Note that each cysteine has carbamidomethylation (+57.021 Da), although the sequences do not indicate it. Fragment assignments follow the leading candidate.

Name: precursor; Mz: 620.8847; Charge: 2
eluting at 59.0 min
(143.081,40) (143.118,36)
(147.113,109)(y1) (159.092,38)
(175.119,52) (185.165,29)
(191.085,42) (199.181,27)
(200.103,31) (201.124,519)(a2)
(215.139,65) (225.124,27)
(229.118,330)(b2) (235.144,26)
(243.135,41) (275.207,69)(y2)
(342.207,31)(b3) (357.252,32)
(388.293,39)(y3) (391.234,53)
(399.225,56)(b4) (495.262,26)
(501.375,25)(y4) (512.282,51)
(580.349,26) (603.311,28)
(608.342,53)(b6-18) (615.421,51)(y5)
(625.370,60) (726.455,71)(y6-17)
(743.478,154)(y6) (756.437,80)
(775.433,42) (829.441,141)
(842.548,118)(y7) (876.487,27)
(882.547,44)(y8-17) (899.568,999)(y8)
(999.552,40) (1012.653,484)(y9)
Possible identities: {"DLIGVQNLLKK": "very high"}
Molecular formula: C56H101N15O16; Monoisotopic mass: 1239.7551 Da; Cleavages seen: 9 of 10; From protein: Spectrin alpha chain, non-erythrocytic 1 (SPTAN1, Q13813); Location: 815-825; Species: Homo sapiens; Order not shown by the fragments: D1-L2

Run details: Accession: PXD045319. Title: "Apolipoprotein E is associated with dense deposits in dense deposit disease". Sample species: Homo sapiens. Sample conditions: material: laser-microdissected glomeruli (FFPE kidney biopsy); clinical group: C3 glomerulonephritis. The sample was digested using trypsin.